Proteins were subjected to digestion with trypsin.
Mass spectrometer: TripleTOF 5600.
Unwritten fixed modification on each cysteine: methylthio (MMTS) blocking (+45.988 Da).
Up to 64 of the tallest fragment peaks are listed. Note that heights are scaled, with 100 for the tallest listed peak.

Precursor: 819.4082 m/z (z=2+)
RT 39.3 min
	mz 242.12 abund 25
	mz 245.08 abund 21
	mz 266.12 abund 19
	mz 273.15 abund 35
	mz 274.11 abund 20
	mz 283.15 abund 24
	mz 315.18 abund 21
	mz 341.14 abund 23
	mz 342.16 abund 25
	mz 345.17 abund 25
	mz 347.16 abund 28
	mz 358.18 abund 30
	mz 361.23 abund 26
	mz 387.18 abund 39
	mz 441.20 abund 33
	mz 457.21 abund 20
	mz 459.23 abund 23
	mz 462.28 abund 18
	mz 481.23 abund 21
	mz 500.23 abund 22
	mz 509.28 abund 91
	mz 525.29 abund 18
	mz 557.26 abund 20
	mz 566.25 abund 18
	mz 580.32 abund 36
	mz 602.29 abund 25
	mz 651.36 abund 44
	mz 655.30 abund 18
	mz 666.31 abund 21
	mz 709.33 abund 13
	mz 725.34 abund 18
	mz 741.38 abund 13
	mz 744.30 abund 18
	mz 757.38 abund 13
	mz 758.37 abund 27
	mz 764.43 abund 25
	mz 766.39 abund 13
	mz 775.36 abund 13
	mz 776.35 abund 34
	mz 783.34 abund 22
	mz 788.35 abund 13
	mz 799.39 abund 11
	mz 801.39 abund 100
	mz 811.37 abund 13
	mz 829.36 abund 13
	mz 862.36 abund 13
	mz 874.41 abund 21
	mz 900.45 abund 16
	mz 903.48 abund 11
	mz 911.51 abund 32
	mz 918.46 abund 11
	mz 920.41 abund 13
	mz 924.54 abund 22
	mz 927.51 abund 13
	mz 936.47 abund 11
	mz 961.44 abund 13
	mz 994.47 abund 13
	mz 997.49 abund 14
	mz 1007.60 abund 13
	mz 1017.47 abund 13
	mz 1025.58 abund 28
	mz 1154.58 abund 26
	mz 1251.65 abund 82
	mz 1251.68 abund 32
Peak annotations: y4 at 509.28, y5 at 580.32, y6 at 651.36, y7 at 764.43, y8 at 911.51, y10 at 1154.58, y11 at 1251.65, b4 at 387.18, b8 at 874.41, b7-H2O at 709.33
Candidates:
1. ISADPENFLAAPHQK: confident, 99%
PTMs: none
Calculated monoisotopic mass: 1636.8209 Da
Intensity explained: 27%
Observed mass: 1636.802 Da